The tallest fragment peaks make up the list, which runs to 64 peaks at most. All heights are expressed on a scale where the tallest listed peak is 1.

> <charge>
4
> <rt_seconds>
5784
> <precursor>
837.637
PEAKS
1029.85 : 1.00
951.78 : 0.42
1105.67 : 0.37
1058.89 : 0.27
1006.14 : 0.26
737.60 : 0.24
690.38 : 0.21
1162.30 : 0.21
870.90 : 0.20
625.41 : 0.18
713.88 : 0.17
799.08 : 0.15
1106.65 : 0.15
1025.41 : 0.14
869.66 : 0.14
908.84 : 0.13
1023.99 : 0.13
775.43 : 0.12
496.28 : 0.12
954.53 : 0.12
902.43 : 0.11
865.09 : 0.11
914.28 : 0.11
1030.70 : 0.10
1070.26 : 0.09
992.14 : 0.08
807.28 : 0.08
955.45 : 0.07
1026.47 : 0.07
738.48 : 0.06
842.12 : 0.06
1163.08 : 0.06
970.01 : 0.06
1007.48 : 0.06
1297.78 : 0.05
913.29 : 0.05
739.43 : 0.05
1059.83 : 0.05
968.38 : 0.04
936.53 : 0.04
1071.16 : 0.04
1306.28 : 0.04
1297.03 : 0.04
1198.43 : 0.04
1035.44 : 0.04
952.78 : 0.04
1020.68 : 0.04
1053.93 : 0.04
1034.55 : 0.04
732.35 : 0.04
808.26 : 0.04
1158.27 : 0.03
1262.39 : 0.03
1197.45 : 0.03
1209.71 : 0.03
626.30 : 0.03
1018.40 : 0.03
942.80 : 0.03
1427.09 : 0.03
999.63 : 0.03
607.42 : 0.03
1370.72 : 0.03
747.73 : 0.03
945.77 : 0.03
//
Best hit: NYGPEAHEHPDFVMLSNEAAIAESLEYASR
Reliability: confident, 99%
Lower-ranked matches: none close
Modified residues: none | Calculated mass: 3346.5201 Da | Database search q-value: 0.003 | Protein's organism: Mesomycoplasma hyopneumoniae
What each peak is:
496.28 → y4
607.42 → y5-18
625.41 → y5
626.30 → y5 iso1
690.38 → b18^3
713.88 → b19^3
737.60 → b20^3
775.43 → b21^3
799.08 → b22^3
869.66 → b15^2
870.90 → b24^3
908.84 → b25^3
936.53 → y8-18
951.78 → b26^3
954.53 → y8
955.45 → y8 iso1
970.01 → b17^2
1006.14 → b27^3
1025.41 → y9
1026.47 → y9 iso1
1029.85 → b28^3
1034.55 → b18^2
1035.44 → b9
1058.89 → b29^3
1070.26 → b19^2
1105.67 → b20^2
1162.30 → b21^2
1209.71 → y11

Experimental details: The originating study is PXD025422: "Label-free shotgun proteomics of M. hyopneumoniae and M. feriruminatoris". Species in the dataset: Mesomycoplasma hyopneumoniae 232 and Mycoplasma feriruminatoris. Sample conditions: strain: 232; material: cells; medium: Hayflick medium without glucose with 0.5% sodium pyruvate; time: 48 h growth. The digest was prepared with trypsin. The peptide ions were fragmented by CID; the mass spectrometer was LTQ Orbitrap Velos. Fragment m/z values are accurate only to about 0.5.